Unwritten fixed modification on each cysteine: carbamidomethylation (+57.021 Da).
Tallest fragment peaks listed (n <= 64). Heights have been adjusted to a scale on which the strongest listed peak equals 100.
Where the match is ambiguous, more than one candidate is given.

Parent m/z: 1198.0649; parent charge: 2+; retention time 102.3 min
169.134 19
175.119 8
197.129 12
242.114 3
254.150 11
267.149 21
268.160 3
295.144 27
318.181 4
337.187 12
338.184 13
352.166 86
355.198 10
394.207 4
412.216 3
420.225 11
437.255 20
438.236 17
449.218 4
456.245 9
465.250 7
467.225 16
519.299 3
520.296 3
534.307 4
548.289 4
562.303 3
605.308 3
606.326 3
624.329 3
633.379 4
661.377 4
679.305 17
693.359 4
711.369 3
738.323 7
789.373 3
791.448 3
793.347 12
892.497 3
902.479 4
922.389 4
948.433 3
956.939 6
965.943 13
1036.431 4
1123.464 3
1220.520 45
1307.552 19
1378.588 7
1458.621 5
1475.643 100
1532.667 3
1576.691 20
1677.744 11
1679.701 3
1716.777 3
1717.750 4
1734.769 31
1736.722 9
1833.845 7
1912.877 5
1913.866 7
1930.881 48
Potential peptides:
- FFGLPVGTTPASPSNENPDEYR: almost certain, 99%
PTMs: none
Calculated monoisotopic mass: 2394.1128 Da
Precursor error: +1.0 ppm
Taxon: Bombyx mori
Interpreted peaks: 175.119 y1, 338.184 y2, 467.225 y3, 679.305 y5, 793.347 y6, 922.389 y7, 1036.431 y8, 1123.464 y9, 1220.520 y10, 1307.552 y11, 1378.588 y12, 1475.643 y13, 738.323 y13²⁺, 1576.691 y14, 1677.744 y15, 1734.769 y16, 1930.881 y18, 965.943 y18²⁺, 295.144 b2, 352.166 b3, 465.250 b4, 562.303 b5, 661.377 b6, 449.218 y3-H2O, 1458.621 y13-NH3, 1912.877 y18-H2O, 1913.866 y18-NH3, 956.939 y18-H2O²⁺, 902.479 b9-H2O, 267.149 a2, 437.255 a4, 534.307 a5, 633.379 a6, 169.134 int(PV-CO), 197.129 int(PV), 254.150 int(PVG), 318.181 int(FGL), 355.198 int(PVGT), 456.245 int(PVGTT)

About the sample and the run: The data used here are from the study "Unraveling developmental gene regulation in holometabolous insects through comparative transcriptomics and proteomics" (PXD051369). Organism: Bombyx mori. Conditions of this sample: material: whole animal; time: egg, freshly laid (white); stage: egg. Digestion enzyme: trypsin. Instrument = Orbitrap Exploris 480; fragmentation = HCD.